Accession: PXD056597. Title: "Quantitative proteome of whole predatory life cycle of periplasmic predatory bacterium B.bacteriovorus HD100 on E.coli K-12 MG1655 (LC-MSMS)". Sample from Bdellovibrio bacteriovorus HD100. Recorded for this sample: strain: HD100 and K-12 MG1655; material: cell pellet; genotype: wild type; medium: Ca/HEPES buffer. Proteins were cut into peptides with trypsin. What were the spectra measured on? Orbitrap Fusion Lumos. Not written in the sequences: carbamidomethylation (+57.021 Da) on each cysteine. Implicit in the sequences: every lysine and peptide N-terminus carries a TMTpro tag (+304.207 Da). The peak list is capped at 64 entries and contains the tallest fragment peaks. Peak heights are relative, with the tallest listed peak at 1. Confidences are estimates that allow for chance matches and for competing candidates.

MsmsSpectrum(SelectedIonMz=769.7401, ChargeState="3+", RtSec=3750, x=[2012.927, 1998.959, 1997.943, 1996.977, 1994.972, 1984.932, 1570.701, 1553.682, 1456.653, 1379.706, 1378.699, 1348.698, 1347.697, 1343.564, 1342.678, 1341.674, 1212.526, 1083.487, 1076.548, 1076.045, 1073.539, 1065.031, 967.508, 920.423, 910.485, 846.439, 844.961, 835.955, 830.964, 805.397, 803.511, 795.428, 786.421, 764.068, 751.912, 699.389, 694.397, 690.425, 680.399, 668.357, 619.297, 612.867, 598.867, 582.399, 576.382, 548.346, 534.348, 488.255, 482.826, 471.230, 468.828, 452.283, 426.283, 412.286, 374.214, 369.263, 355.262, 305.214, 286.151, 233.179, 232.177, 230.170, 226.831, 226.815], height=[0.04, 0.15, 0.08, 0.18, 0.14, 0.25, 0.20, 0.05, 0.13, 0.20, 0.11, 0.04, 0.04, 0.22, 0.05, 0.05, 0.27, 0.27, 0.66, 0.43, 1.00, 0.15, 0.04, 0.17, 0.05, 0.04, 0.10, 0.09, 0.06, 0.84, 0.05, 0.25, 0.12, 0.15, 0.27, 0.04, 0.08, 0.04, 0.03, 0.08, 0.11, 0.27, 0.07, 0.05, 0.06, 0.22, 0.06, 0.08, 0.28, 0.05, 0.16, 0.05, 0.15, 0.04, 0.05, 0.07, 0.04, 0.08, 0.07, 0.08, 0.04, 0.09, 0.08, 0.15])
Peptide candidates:
* KNLMEYDSVMNAQR, probability 99%
Mods: only the fixed ones | Molecular formula: C86[13C]14H165N23[15N]4O30S2 | Calculated mass: 2306.2008 Da | Intensity explained: 49% | Protein match: Protein translocase subunit SecA (secA, Q6MR29) | Protein positions: 630-643 | Taxon: Bdellovibrio bacteriovorus | Order not fixed by the main ion series: A12-R14
Labelled peaks:
286.151  y2-NH3
305.214  whole tag
369.263  b1 2+
374.214  y3
426.283  b2 2+
471.230  y4-NH3
482.826  b3 2+
488.255  y4
548.346  b4 2+
612.867  b5 2+
619.297  y5
694.397  b6 2+
751.912  b7 2+
764.068  parent-NH3 3+
786.421  b8-H2O 2+
795.428  b8 2+
805.397  y7
835.955  b9-H2O 2+
844.961  b9 2+
910.485  b10 2+
920.423  y8
967.508  b11 2+
1083.487  y9
1212.526  y10
1343.564  y11
1456.653  y12
1553.682  y13-NH3
1570.701  y13